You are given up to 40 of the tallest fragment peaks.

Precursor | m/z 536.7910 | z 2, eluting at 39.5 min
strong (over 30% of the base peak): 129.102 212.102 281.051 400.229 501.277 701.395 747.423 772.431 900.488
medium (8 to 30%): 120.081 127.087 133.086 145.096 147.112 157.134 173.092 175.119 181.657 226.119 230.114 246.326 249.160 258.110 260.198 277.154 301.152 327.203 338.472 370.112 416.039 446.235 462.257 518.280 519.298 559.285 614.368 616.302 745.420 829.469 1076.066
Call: ATGAASLTPQR
Reliability: almost certain
Not ruled out: none found
PTMs: none
Chemical formula: C44H77N15O16
Cleavages seen: 8 of 10
Neutral mass: 1071.567 Da
What each peak is: y1 (175.12), y3 (400.23), y4 (501.28), y5 (614.37), y6 (701.40), y7 (772.43), y9 (900.49), b2 (173.09), b3 (230.11), b4 (301.15), b3-H2O (212.10), a2 (145.10), int(PQ) (226.12)

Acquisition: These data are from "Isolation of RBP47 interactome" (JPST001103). Sample origin: Arabidopsis thaliana. The sample: material: leaf; extract: anti-GFP immunoprecipitate, on-bead tryptic digest. Digestion was done with trypsin. The spectra were recorded on LTQ Orbitrap.